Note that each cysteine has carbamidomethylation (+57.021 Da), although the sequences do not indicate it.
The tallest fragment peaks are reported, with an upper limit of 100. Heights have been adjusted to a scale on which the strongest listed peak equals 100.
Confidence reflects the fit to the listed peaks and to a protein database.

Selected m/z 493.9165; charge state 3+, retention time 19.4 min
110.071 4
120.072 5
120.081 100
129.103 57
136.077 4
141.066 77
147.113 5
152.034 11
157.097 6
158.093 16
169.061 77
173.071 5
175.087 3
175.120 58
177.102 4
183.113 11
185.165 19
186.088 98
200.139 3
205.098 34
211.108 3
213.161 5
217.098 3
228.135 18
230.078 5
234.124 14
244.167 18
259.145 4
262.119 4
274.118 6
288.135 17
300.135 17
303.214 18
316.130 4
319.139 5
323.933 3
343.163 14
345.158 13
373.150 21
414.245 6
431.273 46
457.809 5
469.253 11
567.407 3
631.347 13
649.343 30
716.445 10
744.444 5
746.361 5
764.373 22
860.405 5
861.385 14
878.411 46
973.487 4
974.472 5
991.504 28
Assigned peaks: y1+ (175.120) | y2+ (303.214) | y3+ (431.273) | y4+ (649.343) | y5+ (764.373) | y6+ (878.411) | y7+ (991.504) | b2+ (186.088) | y3-NH3+ (414.245) | y5-H2O+ (746.361) | y6-H2O+ (860.405) | y6-NH3+ (861.385) | y7-H2O+ (973.487) | y7-NH3+ (974.472) | b2-NH3+ (169.061) | b3-NH3+ (316.130) | b4-NH3+ (373.150) | a2+ (158.093) | internal GV-CO (129.103) | internal GV (157.097) | internal FG-CO (177.102) | internal VL-CO (185.165) | internal LN-CO (200.139) | internal FG (205.098) | internal VL (213.161) | internal LN (228.135) | internal ND (230.078) | internal NF-CO (234.124) | internal NF (262.119) | internal NFG (319.139) | internal LND (343.163) | imm. F (120.081)
Likeliest peptide: ANFGVLNDW[+31.9898]QKR, good, 90%
Modified residues: dioxidation on W9
Elemental formula: C65H98N20O20
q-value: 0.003
Precursor neutral mass: 1478.728 Da
Residues the ladder does not order: A1-N2, F3-V5

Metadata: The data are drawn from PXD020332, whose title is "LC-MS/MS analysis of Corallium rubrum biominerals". Sampled organism(s): Corallium rubrum. Recorded for this sample: material: axial skeleton; extract: soluble organic matrix (acetic acid soluble); setting: aquarium-cultured colonies, 18 °C seawater. Enzyme used for proteolysis: trypsin. For these measurements the instrument was Q Exactive HF.